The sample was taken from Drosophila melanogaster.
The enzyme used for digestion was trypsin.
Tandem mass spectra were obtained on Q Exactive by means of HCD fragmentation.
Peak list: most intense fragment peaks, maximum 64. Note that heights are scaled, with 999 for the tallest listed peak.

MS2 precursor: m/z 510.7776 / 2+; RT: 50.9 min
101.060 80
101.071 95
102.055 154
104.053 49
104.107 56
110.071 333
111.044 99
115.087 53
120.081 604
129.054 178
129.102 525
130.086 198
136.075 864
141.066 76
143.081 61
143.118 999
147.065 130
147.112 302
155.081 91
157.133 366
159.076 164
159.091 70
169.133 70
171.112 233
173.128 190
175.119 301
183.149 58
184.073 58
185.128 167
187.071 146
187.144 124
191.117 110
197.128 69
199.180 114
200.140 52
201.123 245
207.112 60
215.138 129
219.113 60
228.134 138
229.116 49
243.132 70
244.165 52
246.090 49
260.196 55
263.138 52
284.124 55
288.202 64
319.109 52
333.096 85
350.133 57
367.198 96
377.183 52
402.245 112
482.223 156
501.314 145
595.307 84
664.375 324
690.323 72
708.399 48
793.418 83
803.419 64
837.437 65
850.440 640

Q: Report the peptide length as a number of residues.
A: 9 residues in total.

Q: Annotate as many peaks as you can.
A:
ion	m/z
y1 +R	175.119
y2 +L	288.202
y3 +N	402.245
y4 +V	501.314
y5 +Y	664.375
y6 +E	793.418
y7 +G	850.440
b2 +GI	171.112
b3 +G	228.134
a2	143.118
a3	200.140
GEY internal	350.133
YVN internal	377.183
imm. E	102.055
imm. Y	136.075

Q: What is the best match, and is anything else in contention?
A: GIGEYVNLR
Match confidence: 0.99
Next best: -